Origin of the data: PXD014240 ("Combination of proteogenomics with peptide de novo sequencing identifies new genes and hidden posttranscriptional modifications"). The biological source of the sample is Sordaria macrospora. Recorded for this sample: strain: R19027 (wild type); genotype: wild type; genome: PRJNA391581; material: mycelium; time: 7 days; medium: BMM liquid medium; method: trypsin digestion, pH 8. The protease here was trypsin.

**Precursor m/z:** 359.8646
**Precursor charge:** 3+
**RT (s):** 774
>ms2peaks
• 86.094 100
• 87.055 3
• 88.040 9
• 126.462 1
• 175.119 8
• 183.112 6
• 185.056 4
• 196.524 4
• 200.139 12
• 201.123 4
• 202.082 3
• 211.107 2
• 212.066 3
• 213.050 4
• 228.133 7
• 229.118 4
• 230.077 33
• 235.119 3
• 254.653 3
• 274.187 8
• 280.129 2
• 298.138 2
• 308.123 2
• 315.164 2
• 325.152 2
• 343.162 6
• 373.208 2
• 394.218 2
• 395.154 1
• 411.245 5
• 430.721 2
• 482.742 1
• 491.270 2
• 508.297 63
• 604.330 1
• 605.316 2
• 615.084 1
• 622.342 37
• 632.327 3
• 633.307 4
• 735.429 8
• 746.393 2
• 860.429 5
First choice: IDNINPHVR - very strong, 99%
Modifications: none | Theoretical neutral mass: 1076.5727 Da | Mass error: -0.7 ppm | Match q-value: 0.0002 | From protein: Glutamate pyruvate transaminase (SMACR_06144, A0A8S8ZJI5) | Residues: 11-19 | Neutral mass: 1076.572 Da
Peak assignments:
86.094 immonium L/I
508.297 y4
622.342 y5
230.077 internal DN
200.139 internal NI-CO
88.040 immonium D
735.429 y6
175.119 y1
274.187 y2
228.133 internal NI
343.162 b3
411.245 y3
229.118 b2
201.123 a2
87.055 immonium N
235.119 internal PH
254.653 y4 2+
202.082 internal DN-CO
211.107 b2-H2O
315.164 a3
605.316 y5-NH3
325.152 b3-H2O
394.218 y3-NH3
491.270 y4-NH3